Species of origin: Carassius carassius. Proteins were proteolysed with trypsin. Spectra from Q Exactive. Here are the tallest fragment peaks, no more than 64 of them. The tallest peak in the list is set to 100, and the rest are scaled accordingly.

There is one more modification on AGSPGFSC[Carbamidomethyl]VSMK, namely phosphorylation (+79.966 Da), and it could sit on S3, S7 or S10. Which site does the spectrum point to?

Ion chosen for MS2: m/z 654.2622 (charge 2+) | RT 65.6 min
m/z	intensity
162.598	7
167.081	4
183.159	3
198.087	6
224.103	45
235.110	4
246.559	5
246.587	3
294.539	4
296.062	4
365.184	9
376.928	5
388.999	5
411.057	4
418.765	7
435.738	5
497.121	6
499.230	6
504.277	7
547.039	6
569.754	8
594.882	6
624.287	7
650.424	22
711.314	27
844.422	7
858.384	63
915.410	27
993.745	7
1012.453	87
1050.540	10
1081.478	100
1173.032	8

site: S3 | peptide: AGS[Phospho]PGFSC[Carbamidomethyl]VSMK. Modification at S3 explains y(7) at 858.384, y(8) at 915.410 and y(9) at 1012.453; modification at S7 does not. y(7) at 858.384, y(8) at 915.410 and y(9) at 1012.453: consistent with S3, not with S10.

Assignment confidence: 99%
Annotated peaks: 198.09 [b(3)-98] | 296.06 [b(3)] | 365.18 [y(3)] | 499.23 [b(6)-98] | 569.75 [y(11)-98^2] | 624.29 [y(5)] | 711.31 [y(6)] | 858.38 [y(7)] | 915.41 [y(8)] | 1012.45 [y(9)] | 1081.48 [y(10)-98]